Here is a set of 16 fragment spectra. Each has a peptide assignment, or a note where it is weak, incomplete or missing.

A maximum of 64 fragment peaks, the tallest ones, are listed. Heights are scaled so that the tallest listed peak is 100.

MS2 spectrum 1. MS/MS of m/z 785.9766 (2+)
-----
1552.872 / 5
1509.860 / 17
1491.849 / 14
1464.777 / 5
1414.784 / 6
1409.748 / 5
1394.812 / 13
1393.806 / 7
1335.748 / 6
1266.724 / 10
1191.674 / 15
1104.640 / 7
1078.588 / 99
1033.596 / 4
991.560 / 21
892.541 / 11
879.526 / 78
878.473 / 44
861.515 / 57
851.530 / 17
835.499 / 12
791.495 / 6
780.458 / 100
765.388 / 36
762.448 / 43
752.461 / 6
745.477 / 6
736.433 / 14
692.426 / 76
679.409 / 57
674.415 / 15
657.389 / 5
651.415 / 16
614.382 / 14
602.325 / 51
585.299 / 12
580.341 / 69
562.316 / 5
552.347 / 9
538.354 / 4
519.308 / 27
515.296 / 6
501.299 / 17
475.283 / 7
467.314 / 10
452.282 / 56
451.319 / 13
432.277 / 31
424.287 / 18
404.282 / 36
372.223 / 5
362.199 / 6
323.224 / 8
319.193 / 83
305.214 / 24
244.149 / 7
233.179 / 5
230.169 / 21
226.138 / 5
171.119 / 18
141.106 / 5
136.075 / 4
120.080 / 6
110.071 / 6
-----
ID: not identified

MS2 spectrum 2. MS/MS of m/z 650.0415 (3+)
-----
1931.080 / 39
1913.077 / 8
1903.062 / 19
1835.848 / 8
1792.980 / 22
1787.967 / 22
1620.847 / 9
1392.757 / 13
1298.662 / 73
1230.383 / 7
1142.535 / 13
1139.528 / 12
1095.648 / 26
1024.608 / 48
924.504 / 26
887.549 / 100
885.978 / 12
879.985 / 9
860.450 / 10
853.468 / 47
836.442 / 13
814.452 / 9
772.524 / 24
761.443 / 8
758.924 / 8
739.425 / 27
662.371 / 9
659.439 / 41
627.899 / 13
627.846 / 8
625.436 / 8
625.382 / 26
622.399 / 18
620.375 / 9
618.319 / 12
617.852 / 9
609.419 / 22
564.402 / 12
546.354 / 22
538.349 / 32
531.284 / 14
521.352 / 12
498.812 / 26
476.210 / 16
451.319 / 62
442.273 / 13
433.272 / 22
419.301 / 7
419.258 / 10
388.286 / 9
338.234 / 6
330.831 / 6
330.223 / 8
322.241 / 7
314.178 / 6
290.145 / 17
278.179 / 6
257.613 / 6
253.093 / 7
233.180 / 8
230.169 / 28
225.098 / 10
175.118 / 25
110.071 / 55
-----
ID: (+304.21)-QLLLDHANNSSK(+304.21) (almost certain, 99%)
Mods: a TMTpro tag on the N-terminus and a TMTpro tag on K12
Protein match: Trifunctional enzyme subunit alpha, mitochondrial (Hadha, Q8BMS1)
Position in protein: 748-759
What each peak is:
887.549	b5
451.319	y1
110.071	imm. H
1024.608	b6
853.468	y5
659.439	b3
538.349	y2
739.425	y4
1095.648	b7
924.504	y6
625.382	y3
772.524	b4
546.354	b2
433.272	b1
531.284	y7(2+)
836.442	y5-NH3
1392.757	b10-H2O
225.098	int DH-CO
662.371	b9(2+)
253.093	int DH

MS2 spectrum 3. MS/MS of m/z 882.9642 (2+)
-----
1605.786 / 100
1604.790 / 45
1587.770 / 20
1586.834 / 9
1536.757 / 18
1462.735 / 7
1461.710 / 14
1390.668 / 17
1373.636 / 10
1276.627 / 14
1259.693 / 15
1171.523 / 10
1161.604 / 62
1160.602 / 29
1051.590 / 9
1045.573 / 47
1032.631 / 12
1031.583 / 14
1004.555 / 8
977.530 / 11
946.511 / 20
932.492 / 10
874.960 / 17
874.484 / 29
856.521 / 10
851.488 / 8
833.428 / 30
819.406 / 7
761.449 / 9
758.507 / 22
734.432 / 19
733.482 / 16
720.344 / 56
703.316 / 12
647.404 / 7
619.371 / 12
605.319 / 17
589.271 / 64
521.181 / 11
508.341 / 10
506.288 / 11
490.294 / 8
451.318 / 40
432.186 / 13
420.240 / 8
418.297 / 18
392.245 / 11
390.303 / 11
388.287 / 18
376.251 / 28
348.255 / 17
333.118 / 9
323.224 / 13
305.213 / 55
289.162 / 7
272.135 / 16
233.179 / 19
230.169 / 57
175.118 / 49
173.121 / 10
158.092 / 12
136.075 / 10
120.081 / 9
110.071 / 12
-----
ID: (+304.21)-ANDDIIVNW(+31.99)VNR (more likely than not, 80%)
What each peak is:
589.271	y4-NH3
720.344	b4
305.213	tag ion
175.118	y1
1045.573	b7
833.428	b5
1160.602	y9
376.251	b1
946.511	b6
605.319	b3
348.255	a1
272.135	y2-NH3
432.186	int VNW(+31.99)
158.092	y1-NH3
703.316	b4-NH3
932.492	y7
490.294	b2
289.162	y2
819.406	y6

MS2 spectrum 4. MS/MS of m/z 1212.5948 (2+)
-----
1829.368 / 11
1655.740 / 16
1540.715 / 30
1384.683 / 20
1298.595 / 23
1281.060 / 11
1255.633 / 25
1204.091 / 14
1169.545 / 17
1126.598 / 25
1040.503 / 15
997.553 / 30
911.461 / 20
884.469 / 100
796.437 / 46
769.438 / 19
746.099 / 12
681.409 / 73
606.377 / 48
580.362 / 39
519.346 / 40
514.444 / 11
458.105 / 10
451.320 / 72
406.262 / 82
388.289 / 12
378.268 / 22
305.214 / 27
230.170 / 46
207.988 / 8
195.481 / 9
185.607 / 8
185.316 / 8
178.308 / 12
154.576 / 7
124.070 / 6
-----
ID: (+304.21)-TISYDLEEEEDDTEK(+304.21) (almost certain, 99%)
Mods: a TMTpro tag on the N-terminus and a TMTpro tag on K15
Protein match: Laminin subunit alpha-2 (Lama2, Q60675)
Position in protein: 601-615
What each peak is:
884.469	b5
406.262	b1
681.409	y3
451.320	y1
606.377	b3
796.437	y4
519.346	b2
580.362	y2
997.553	b6
1540.715	y10
305.214	tag ion
1255.633	b8
1126.598	b7
1298.595	y8
378.268	a1
1384.683	b9
911.461	y5
769.438	b4
1169.545	y7
1655.740	y11
1040.503	y6
1204.091	parent-NH3(2+)

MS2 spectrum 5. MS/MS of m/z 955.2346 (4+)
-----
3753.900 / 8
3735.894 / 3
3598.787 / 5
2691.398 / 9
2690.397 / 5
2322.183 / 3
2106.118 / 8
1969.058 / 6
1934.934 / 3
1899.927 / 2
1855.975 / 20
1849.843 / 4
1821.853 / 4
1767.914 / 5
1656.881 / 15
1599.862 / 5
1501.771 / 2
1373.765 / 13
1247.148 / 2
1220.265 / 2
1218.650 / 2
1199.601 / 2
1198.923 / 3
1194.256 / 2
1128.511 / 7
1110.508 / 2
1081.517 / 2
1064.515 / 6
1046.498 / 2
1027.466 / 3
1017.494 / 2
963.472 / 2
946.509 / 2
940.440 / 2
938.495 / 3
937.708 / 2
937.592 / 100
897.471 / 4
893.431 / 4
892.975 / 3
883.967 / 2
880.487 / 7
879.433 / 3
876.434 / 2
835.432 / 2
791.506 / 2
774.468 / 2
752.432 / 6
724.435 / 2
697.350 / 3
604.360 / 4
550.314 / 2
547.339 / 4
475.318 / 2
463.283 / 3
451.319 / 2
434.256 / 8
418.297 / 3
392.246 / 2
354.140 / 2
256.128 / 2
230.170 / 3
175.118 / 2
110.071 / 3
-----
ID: (+304.21)-SASM(+15.99)NESTPTGITDHIAQGPEPNLEESPK(+304.21)R (almost certain, 99%)
Mods: a TMTpro tag on the N-terminus, oxidation on M4 and a TMTpro tag on K29
Protein match: OCIA domain-containing protein 1 (Ociad1, Q9CRD0)
Position in protein: 167-196
What each peak is:
1855.975	y14
1656.881	y12
1373.765	y9
2691.398	y22 isotope
2106.118	y16
1128.511	b8
1064.515	b8-CH4SO
1969.058	y15
1767.914	y13-NH3
1599.862	y11
2690.397	y22
897.471	y22(3+)
1821.853	a15
1849.843	b15
2322.183	y18
110.071	imm. H
1027.466	b7
463.283	b2
697.350	b4
892.975	y13(2+)
1081.517	b18(2+)
550.314	b3
1110.508	b8-H2O
883.967	y13-H2O(2+)
876.434	b6-CH4SO
1017.494	b17(2+)
940.440	b6
392.246	b1
791.506	y4
256.128	int PTG
963.472	b7-CH4SO
175.118	y1
354.140	int TDH

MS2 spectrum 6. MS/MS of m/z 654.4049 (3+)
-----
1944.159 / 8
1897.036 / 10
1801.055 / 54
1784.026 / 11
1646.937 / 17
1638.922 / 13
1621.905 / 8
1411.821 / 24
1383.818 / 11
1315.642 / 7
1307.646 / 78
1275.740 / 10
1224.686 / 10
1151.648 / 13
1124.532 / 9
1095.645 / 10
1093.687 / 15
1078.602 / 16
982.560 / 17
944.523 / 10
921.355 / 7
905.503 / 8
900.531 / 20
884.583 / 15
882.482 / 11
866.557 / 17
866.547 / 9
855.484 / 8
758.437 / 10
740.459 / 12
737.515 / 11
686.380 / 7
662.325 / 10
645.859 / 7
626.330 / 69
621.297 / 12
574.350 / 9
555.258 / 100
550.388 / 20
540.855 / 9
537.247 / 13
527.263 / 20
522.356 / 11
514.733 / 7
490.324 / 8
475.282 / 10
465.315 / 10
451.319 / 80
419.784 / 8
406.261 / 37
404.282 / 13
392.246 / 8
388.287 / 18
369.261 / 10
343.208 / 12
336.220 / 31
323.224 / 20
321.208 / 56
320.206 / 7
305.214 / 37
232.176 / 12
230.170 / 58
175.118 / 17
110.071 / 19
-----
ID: (+304.21)-K(+304.21)EINQW(+3.99)VK(+304.21) (highly likely, 90%)
Mods: a TMTpro tag on the N-terminus, a TMTpro tag on K1, oxidation to kynurenine on W6 and a TMTpro tag on K8
What each peak is:
451.319	y1
305.214	tag ion
1411.821	b6
550.388	y2
866.557	b2
982.560	y5
1093.687	b4
740.459	y3
737.515	b1
1383.818	a6
369.261	b1(2+)
1095.645	y6
1224.686	y7
490.324	b3(2+)

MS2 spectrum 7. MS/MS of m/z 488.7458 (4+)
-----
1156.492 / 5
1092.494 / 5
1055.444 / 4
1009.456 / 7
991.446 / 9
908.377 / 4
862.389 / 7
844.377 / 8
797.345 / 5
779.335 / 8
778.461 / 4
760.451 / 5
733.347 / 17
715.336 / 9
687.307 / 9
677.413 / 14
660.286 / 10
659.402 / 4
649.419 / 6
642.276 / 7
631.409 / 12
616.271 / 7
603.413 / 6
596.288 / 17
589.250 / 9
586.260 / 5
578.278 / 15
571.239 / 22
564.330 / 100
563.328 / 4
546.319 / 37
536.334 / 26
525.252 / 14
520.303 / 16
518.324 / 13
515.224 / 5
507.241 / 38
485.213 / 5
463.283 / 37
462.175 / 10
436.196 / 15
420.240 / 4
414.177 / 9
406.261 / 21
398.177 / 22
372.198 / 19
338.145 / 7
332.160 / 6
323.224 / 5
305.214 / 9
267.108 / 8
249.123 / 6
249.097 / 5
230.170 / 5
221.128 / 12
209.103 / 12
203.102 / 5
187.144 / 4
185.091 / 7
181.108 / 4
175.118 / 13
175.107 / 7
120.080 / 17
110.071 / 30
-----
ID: (+304.21)-TGTITTFEHAH(+15.99)NM(+15.99)R (highly likely, 90%)
Mods: a TMTpro tag on the N-terminus, oxidation on H11 and oxidation on M13
Protein match: Elongation factor 2 (Eef2, P58252)
Position in protein: 482-495
What each peak is:
564.330	b3
546.319	b3-H2O
463.283	b2
110.071	imm. H
536.334	a3
571.239	y4-H2O
406.261	b1
372.198	y3-CH4SO
733.347	y6-CH4SO
596.288	y5-CH4SO
120.080	imm. F
436.196	y3
677.413	b4
525.252	y4-CH4SO
175.118	y1
209.103	int HA
221.128	int TF-CO
660.286	y5
305.214	tag ion
414.177	int FEH
589.250	y4
267.108	int EH
338.145	int EHA
175.107	int TT-CO
185.091	int TT-H2O
862.389	y7-CH4SO
1009.456	y8-CH4SO
249.123	int TF
649.419	a4
203.102	int TT
797.345	y6
249.097	int EH-H2O
485.213	int FEHA
1156.492	y9-H2O
515.224	int TFEH
760.451	b5-H2O
1055.444	y8-H2O
659.402	b4-H2O
908.377	y7-H2O
778.461	b5
181.108	int HA-CO

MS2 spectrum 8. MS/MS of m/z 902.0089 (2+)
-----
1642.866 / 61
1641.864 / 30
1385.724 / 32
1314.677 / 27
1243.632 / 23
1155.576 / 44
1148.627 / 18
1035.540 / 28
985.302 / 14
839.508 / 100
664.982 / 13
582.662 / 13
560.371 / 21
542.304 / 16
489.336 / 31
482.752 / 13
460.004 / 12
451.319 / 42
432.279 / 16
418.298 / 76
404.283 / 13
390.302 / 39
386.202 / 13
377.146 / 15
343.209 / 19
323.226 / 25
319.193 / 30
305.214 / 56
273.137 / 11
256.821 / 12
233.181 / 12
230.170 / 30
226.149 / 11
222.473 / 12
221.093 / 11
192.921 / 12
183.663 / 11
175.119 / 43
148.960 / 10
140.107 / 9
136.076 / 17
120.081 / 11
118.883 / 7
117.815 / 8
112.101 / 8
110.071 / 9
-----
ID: (+304.21)-LAAAW(+31.99)DALIAQPAR (highly likely, 85%)
Mods: a TMTpro tag on the N-terminus and dioxidation on W5
Protein match: ADP-dependent glucokinase (Adpgk, Q8VDL4)
Position in protein: 57-70
What each peak is:
839.508	y8
418.298	b1
305.214	tag ion
1155.576	y10-NH3
175.119	y1
390.302	a1
1385.724	y13
489.336	b2
1035.540	b7
1314.677	y12
1243.632	y11
560.371	b3
343.209	y3
1148.627	b8
542.304	y5

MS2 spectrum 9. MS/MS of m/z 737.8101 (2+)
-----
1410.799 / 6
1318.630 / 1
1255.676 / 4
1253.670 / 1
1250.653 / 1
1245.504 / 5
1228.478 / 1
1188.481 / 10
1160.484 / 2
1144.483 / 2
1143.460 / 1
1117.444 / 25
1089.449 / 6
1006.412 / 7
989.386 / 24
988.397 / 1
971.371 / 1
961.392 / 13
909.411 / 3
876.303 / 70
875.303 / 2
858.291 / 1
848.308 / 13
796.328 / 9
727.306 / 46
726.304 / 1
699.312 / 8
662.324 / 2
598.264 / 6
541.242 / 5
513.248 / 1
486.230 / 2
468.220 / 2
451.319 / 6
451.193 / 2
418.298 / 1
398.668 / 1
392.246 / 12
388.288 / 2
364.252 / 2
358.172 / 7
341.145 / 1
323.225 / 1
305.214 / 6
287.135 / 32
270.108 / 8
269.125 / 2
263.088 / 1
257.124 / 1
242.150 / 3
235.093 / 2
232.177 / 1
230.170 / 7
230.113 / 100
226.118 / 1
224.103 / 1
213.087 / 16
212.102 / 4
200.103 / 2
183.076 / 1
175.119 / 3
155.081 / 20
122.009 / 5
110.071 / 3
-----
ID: [+304.2071]-SC[+45.9877]GEC[+45.9877]IQAGPN (highly likely, 90%)
Protein match: Integrin beta-1 (Itgb1, P09055)
Position in protein: 34-44
What each peak is:
230.113	y2
876.303	b5
727.306	b4
287.135	y3
1117.444	b7
989.386	b6
155.081	int GP
213.087	y2-NH3
961.392	a6
848.308	a5
392.246	b1
1188.481	b8
699.312	a4
270.108	y3-NH3
358.172	y4
598.264	b3
1089.449	a7
305.214	tag ion
1245.504	b9
541.242	b2
212.102	y2-H2O
242.150	int IQ
269.125	y3-H2O
235.093	int C[+45.9877]I-CO
1160.484	a8
200.103	int QA
364.252	a1
486.230	y5
858.291	b5-H2O
341.145	y4-NH3
257.124	int QAG
226.118	int AGP
513.248	a2
263.088	int C[+45.9877]I
971.371	b6-H2O
1228.478	b9-NH3

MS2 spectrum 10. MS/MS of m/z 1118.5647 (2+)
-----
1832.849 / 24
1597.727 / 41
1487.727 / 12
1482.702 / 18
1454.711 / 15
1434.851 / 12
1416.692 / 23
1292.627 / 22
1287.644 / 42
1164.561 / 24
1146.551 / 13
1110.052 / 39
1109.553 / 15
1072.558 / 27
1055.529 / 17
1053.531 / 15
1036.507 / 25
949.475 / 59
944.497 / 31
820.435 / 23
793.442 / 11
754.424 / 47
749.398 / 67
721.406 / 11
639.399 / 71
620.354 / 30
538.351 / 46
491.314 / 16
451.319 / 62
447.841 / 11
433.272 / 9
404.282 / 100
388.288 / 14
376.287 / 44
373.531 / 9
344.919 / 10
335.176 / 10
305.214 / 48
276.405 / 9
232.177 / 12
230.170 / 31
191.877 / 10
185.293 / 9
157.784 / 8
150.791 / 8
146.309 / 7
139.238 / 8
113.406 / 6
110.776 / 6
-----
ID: (+304.21)-VSEEAESQQW(+3.99)DTSK(+304.21) (highly likely, 90%)
Mods: a TMTpro tag on the N-terminus, oxidation to kynurenine on W10 and a TMTpro tag on K14
Protein match: Spectrin beta chain, non-erythrocytic 1 (Sptbn1, Q62261)
Position in protein: 2109-2122
What each peak is:
404.282	b1
639.399	y3
749.398	b4
451.319	y1
949.475	b6
305.214	tag ion
754.424	y4
538.351	y2
376.287	a1
1287.644	y8
1597.727	b11
1110.052	parent-NH3(2+)
944.497	y5
620.354	b3
1072.558	y6
1036.507	b7
1832.849	y13
1164.561	b8
1416.692	y9
820.435	b5
1292.627	b9
1482.702	b10
1055.529	y6-NH3
491.314	b2
1454.711	a10
1109.553	parent-H2O(2+)
1146.551	b8-H2O
1487.727	y10
721.406	a4

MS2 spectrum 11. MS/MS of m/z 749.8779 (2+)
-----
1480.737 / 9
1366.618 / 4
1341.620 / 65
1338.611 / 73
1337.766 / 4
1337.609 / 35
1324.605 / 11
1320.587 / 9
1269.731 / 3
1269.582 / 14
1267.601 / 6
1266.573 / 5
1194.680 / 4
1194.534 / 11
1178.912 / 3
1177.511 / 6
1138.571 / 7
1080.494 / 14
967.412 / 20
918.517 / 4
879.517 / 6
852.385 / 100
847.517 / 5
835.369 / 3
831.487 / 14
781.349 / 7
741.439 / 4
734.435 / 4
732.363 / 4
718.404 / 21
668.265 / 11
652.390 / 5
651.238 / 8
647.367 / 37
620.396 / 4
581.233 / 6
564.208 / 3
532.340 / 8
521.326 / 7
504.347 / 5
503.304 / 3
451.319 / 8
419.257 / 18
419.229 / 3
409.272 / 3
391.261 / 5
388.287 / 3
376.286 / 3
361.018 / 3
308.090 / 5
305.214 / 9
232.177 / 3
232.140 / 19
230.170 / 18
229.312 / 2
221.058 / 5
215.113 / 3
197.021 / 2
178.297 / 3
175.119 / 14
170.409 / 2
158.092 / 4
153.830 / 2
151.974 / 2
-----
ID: (+304.21)-NIDALSGM(+31.99)EGR (highly likely, 85%)
Mods: a TMTpro tag on the N-terminus and dioxidation on M8
Protein match: Troponin I, cardiac muscle (Tnni3, P48787)
Position in protein: 195-205
What each peak is:
852.385	y8
647.367	b3
718.404	b4
967.412	y9
232.140	y2
419.257	b1
831.487	b5
1080.494	y10
175.119	y1
668.265	y6
305.214	tag ion
651.238	y6-NH3
532.340	b2
781.349	y7
1138.571	b8
581.233	y5
1267.601	b9
221.058	int GM(+31.99)
504.347	a2
308.090	int SGM(+31.99)
391.261	a1
158.092	y1-NH3
918.517	b6
215.113	y2-NH3
564.208	y5-NH3

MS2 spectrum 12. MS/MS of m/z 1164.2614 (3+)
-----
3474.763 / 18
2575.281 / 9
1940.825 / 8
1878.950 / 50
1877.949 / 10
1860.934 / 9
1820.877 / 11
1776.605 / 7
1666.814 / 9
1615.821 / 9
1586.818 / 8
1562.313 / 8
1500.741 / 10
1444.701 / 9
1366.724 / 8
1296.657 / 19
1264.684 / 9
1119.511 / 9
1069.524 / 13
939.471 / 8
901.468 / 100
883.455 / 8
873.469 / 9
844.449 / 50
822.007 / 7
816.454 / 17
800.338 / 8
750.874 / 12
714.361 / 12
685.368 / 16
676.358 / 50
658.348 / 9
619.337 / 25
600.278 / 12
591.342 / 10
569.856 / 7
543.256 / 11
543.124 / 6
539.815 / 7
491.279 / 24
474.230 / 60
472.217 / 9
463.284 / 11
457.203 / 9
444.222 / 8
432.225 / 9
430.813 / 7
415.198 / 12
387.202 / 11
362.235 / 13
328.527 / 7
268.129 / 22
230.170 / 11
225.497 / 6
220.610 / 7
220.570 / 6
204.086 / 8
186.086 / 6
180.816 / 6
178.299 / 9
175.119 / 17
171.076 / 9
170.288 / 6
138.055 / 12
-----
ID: (+304.21)-GEQGPAGPP(+15.99)GFQGLP(+15.99)GP(+15.99)SGTTGEVGK(+304.21)P(+15.99)GER (less likely, 35%)
What each peak is:
901.468	b7
474.230	y4
844.449	b6
676.358	b4
619.337	b3
491.279	b2
268.129	int GPP(+15.99)
175.119	y1
816.454	a6
362.235	b1
600.278	int PP(+15.99)GFQG
415.198	int PP(+15.99)GF
463.284	a2
543.256	int PP(+15.99)GFQ
1877.949	y16
1500.741	b13
591.342	a3
457.203	y4-NH3
1860.934	y16-NH3
873.469	a7
171.076	int P(+15.99)G
658.348	b4-H2O
883.455	b7-H2O
939.471	y16(2+)
186.086	int QG

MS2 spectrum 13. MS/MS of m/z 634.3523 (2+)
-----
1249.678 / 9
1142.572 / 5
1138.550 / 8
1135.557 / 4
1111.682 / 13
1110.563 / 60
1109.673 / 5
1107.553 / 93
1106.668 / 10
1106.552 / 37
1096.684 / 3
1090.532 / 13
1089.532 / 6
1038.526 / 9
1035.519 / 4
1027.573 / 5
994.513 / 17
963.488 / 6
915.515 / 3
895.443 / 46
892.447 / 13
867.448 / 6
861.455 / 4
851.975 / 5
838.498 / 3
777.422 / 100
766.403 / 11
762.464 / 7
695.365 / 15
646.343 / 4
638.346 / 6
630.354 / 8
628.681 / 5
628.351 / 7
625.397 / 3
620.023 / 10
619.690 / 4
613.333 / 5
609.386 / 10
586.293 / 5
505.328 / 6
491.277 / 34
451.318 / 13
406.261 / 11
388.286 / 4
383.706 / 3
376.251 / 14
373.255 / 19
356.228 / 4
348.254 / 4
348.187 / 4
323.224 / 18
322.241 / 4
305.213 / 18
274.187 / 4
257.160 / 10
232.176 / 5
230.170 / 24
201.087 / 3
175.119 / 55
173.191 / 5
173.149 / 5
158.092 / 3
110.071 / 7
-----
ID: (+304.21)-ADFGAEVVR (almost certain, 99%)
Mods: a TMTpro tag on the N-terminus
Protein match: Alpha-methylacyl-CoA racemase (Amacr, O09174)
Position in protein: 25-33
What each peak is:
777.422	y7
175.119	y1
895.443	b6
491.277	b2
373.255	y3
305.213	tag ion
994.513	b7
695.365	b4
376.251	b1
892.447	y8
766.403	b5
257.160	y2-NH3
630.354	y6
867.448	a6
638.346	b3
613.333	y6-NH3
274.187	y2
348.254	a1
356.228	y3-NH3
158.092	y1-NH3
201.087	int AE

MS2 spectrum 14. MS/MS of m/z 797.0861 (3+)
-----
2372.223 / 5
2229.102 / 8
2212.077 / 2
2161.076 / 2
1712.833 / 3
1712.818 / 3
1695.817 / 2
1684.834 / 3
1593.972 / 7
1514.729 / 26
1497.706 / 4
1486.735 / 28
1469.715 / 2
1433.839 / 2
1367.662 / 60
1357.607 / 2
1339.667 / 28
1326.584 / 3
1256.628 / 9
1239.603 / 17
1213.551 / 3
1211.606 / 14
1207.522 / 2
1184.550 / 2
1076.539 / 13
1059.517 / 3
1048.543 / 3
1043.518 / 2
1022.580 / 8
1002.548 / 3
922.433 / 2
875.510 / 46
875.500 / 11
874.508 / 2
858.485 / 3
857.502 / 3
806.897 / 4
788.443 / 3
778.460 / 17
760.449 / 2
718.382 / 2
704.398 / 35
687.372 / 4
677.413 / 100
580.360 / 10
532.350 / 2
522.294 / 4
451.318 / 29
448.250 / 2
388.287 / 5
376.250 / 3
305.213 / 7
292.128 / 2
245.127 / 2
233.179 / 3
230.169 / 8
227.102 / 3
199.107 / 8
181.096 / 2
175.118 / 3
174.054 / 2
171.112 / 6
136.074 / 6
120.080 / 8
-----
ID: (+304.21)-ARGDGPW(+31.99)YQFPTPEK(+304.21) (more likely than not, 80%)
What each peak is:
677.413	y3
1367.662	b9
875.510	y5
704.398	b4
451.318	y1
1486.735	a10
1339.667	a9
1514.729	b10
1239.603	b8
778.460	y4
1211.606	a8
1076.539	b7
580.360	y2
199.107	int PT
120.080	imm. F
1022.580	y6
305.213	tag ion
171.112	int PT-CO
136.074	imm. Y
1497.706	b10-NH3
687.372	b4-NH3
1048.543	a7
1712.833	b12
857.502	y5-H2O
376.250	b1
1684.834	a12
1059.517	b7-NH3
227.102	int PE
532.350	b2
181.096	int PT-H2O
292.128	int YQ
760.449	y4-H2O
245.127	int FP

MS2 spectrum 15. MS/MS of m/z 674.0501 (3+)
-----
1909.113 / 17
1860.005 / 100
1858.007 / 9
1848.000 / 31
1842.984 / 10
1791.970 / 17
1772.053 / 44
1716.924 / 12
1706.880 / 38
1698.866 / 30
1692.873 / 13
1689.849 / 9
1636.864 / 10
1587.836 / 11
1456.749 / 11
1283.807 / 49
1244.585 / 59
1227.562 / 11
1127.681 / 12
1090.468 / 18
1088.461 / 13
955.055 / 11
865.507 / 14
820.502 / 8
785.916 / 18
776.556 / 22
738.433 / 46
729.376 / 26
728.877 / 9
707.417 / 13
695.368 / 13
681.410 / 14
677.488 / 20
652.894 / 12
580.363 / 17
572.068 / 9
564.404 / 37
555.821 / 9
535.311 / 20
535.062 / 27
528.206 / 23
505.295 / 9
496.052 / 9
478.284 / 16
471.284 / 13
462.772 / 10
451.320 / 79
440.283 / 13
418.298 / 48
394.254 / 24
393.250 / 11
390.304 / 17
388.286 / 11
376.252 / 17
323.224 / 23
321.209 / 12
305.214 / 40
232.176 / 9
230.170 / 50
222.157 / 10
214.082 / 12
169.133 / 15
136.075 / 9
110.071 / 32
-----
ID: (+304.21)-AEW(+3.99)YRDDVLLK(+304.21) (highly likely, 90%)
Mods: a TMTpro tag on the N-terminus, oxidation to kynurenine on W3 and a TMTpro tag on K11
Protein match: Myomesin 2 (Myom2, Q14BI5)
Position in protein: 314-324
What each peak is:
451.320	y1
1244.585	b7
305.214	tag ion
564.404	y2
776.556	y4
677.488	y3
376.252	b1
695.368	b3
1227.562	b7-NH3
1456.749	b9
505.295	b2
136.075	imm. Y
728.877	b9(2+)

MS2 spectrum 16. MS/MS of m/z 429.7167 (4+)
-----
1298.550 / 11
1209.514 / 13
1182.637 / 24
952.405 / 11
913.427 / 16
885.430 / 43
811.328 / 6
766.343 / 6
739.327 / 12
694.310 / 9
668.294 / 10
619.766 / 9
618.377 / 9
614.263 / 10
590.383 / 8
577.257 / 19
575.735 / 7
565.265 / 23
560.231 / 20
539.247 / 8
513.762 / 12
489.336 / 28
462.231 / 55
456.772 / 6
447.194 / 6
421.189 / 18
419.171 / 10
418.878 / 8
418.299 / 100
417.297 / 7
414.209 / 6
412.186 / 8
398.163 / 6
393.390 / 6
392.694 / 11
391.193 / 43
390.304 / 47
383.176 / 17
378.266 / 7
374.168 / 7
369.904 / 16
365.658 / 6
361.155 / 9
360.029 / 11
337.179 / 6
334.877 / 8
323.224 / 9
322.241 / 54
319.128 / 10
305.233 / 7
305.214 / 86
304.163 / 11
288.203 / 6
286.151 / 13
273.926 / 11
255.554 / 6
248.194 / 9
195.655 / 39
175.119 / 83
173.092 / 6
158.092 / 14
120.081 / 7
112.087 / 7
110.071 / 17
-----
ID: (+304.21)-IAEQELLDASER with a calcium ion in place of two protons (+37.947 Da); the site is not settled (highly likely, 90%)
What each peak is:
418.299	b1
305.214	tag ion
175.119	y1
462.231	y4
390.304	a1
391.193	y3
885.430	a5
489.336	b2
560.231	y5-NH3
577.257	y5
913.427	b5
158.092	y1-NH3
1209.514	y10-H2O
286.151	y2-H2O
1298.550	y11
304.163	y2
614.263	y10(2+)
374.168	y3-NH3
112.087	imm. R-NH3

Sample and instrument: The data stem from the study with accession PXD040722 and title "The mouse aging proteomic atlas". The specimen is from Mus musculus. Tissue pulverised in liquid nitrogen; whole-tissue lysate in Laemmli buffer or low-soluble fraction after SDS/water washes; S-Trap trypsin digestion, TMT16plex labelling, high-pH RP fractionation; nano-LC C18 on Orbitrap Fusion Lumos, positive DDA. The proteins were cleaved with trypsin. What were the spectra measured on? Orbitrap Fusion Lumos.